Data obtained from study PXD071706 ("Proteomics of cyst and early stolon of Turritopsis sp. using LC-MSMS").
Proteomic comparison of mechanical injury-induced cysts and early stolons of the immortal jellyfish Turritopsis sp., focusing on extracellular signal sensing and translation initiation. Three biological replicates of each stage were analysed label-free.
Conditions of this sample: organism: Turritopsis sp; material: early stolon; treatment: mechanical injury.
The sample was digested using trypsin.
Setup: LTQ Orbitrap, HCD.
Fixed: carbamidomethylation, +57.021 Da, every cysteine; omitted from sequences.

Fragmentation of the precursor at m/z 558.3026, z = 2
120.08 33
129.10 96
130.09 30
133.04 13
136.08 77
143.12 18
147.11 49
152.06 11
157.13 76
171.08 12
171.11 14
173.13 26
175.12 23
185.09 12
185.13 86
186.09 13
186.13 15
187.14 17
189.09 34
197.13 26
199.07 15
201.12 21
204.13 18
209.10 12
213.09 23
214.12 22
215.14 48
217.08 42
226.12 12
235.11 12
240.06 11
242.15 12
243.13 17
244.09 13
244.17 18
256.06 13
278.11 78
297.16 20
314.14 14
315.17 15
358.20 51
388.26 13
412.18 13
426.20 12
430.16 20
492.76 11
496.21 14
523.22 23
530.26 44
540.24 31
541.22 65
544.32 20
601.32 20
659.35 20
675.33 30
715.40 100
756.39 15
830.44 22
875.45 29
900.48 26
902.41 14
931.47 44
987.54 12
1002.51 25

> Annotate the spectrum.
147.11 (y1 +K), 388.26 (y3 +QL), 715.40 (y6 +PTE), 358.20 (y6 2+), 931.47 (y8 +TD), 1002.51 (y9 +A), 185.13 (b2 +LA), 129.10 (y1-H2O), 130.09 (y1-NH3), 601.32 (y5-NH3), 492.76 (y9-H2O 2+), 157.13 (a2)

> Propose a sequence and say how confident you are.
{"LATDPTEQLK": "99%"}

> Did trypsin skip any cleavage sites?
None.